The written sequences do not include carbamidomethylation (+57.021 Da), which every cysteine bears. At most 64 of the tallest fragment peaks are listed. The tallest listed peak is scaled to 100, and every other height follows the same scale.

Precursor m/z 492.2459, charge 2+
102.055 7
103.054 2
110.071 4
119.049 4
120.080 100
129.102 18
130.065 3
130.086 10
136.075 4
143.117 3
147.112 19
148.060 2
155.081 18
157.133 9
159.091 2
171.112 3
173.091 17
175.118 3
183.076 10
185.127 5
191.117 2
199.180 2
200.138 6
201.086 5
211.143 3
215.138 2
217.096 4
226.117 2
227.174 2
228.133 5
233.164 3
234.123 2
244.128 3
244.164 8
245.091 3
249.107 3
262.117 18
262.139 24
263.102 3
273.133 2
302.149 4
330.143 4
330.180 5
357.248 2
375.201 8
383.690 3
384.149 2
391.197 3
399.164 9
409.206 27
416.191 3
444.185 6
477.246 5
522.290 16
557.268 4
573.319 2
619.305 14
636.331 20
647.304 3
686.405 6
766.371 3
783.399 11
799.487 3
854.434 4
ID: EAFNLFDK
Confidence: firm
Monoisotopic mass: 982.4760 Da | Mass error: +1.3 ppm | Share of listed intensity explained: 72% | Order taken from the database: none
Matched peaks: 147.112 y1, 262.139 y2, 409.206 y3, 522.290 y4, 636.331 y5, 783.399 y6, 854.434 y7, 201.086 b2, 129.102 y1-18, 130.086 y1-17, 244.128 y2-18, 391.197 y3-18, 619.305 y5-17, 766.371 y6-17, 383.690 y6-17^2, 183.076 b2-18, 330.143 b3-18, 444.185 b4-18, 557.268 b5-18, 102.055 a1, 173.091 a2, 200.138 internal NL-28, 228.133 internal NL, 234.123 internal FN-28, 262.117 internal FN, 263.102 internal FD, 375.201 internal FNL, 120.080 imm. F

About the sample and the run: Species of origin: Actinia fragacea. The sample: extract: SDT buffer protein extract, trypsin digest. Digestion was done with trypsin. The peptides were measured on Q Exactive HF.